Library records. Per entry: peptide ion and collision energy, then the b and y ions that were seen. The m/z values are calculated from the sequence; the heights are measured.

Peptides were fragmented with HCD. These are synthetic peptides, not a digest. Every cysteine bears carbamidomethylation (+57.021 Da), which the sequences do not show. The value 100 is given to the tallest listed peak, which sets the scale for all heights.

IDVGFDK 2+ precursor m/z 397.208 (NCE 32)
147.113	26	y(1)
229.118	33	b(2)
262.140	41	y(2)
409.208	17	y(3)
466.230	60	y(4)
565.298	71	y(5)
680.325	100	y(6)

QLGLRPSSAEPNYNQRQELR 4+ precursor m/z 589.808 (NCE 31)
175.119	5	y(1)
242.150	3	b(2)
288.203	13	y(2)
415.236	1	y(6)^2+
439.893	26	y(10)^3+
472.257	2	y(7)^2+
553.789	7	y(8)^2+
596.959	1	y(15)^3+
610.810	10	y(9)^2+
648.993	6	y(16)^3+
659.337	100	y(10)^2+
686.687	3	y(17)^3+
705.695	68	y(18)^3+
723.858	10	y(11)^2+
743.389	12	y(19)^3+
759.376	4	y(12)^2+
802.892	3	y(13)^2+
846.408	2	y(14)^2+
894.935	3	y(15)^2+

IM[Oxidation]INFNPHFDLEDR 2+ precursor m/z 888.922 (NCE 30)
175.119	18	y(1)
261.127	39	b(2)
290.146	12	y(2)
374.211	7	b(3)
419.188	2	y(3)
466.217	4	y(7)^2+
488.254	7	b(4)
514.743	11	y(8)^2+
532.273	23	y(4)
571.765	2	y(9)^2+
635.322	8	b(5)
645.299	6	y(10)^2+
647.299	14	y(5)
702.321	10	y(11)^2+
749.365	5	b(6)
758.863	20	y(12)^2+
794.368	16	y(6)
832.380	8	y(13)^2+
931.427	10	y(7)
983.477	2	b(8)
1028.480	100	y(8)
1142.522	30	y(9)
1245.572	1	b(10)
1289.591	20	y(10)
1403.634	24	y(11)
1516.718	21	y(12)

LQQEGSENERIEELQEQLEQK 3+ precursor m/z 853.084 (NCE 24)
147.113	3	y(1)
242.150	71	b(2)
259.153	1	y(4)^2+
275.171	6	y(2)
370.208	15	b(3)
404.214	4	y(3)
451.733	1	y(7)^2+
499.251	10	b(4)
508.275	2	y(8)^2+
517.298	4	y(4)
556.273	1	b(5)
572.796	1	y(9)^2+
586.271	2	b(10)^2+
642.813	2	b(11)^2+
643.305	2	b(6)
645.357	5	y(5)
693.859	1	y(11)^2+
707.334	3	b(12)^2+
771.855	4	b(13)^2+
771.910	2	y(12)^2+
772.347	4	b(7)
774.399	7	y(6)
828.397	3	b(14)^2+
892.427	3	b(15)^2+
893.453	6	y(14)^2+
902.458	7	y(7)
956.948	3	b(16)^2+
957.974	6	y(15)^2+
1001.490	7	y(16)^2+
1015.433	1	b(9)
1015.542	3	y(8)
1020.977	3	b(17)^2+
1030.000	46	y(17)^2+
1077.519	2	b(18)^2+
1094.522	41	y(18)^2+
1142.040	4	b(19)^2+
1144.584	3	y(9)
1158.551	100	y(19)^2+
1171.534	1	b(10)
1206.070	2	b(20)^2+
1222.580	1	y(20)^2+
1273.627	2	y(10)
1386.711	1	y(11)
1413.661	1	b(12)
1542.703	1	b(13)
1655.787	1	b(14)
1785.898	1	y(14)
1912.888	1	b(16)

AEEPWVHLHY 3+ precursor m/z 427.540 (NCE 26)
182.081	29	y(1)
201.087	50	b(2)
319.140	16	y(2)
330.130	4	b(3)
427.719	25	y(6)^2+
432.224	8	y(3)
476.245	100	y(7)^2+
540.767	8	y(8)^2+
569.283	37	y(4)
605.288	9	y(9)^2+
668.352	21	y(5)
854.431	14	y(6)
951.484	13	y(7)